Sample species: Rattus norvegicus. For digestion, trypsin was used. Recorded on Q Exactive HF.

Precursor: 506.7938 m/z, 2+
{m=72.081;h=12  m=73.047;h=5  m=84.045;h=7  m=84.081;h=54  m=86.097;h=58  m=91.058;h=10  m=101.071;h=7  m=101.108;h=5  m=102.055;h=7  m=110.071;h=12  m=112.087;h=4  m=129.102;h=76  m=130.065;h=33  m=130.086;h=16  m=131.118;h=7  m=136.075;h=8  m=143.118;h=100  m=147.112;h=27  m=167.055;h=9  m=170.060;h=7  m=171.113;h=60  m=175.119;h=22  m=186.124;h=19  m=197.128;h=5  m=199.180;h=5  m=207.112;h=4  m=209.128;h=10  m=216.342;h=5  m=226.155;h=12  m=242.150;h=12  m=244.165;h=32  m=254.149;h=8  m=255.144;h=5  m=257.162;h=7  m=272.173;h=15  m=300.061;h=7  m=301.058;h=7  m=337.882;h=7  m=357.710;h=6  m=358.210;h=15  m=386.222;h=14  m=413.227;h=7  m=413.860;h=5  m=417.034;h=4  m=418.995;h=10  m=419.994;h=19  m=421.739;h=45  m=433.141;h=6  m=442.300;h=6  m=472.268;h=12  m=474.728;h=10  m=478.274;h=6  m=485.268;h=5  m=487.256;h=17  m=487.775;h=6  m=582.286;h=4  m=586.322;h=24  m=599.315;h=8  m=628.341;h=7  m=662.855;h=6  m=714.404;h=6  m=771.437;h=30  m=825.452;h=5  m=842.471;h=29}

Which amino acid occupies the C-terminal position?
Residue: lysine (K).

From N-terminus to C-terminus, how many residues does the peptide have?
10 residues.

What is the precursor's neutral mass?
1011.573 Da, obtained as 2 × (m/z − 1.00728).

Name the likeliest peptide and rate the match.
1. GLAGKVENPK | high, 99%

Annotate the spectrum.
y1 (147.112), y2 (244.165), y3 (358.210), y4 (487.256), y5 (586.322), y6++ (357.710), y7 (771.437), y7++ (386.222), y8 (842.471), y8++ (421.739), b2 (171.113), b3 (242.150), y1-H2O (129.102), y1-NH3 (130.086), y2-H2O (226.155), y8-NH3 (825.452), y8-NH3++ (413.227), a2 (143.118), int. GK (186.124), int. AGK (257.162), V immonium (72.081), E-H2O immonium (84.045), K-NH3 immonium (84.081), L/I immonium (86.097), K immonium (101.108), E immonium (102.055)

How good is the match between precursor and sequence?
Calculation gives m/z 506.7929, hence an error of +1.7 ppm.

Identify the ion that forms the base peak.
The peak at m/z 143.118 is a2: the first 2 residues (GL), charge 1+, minus CO.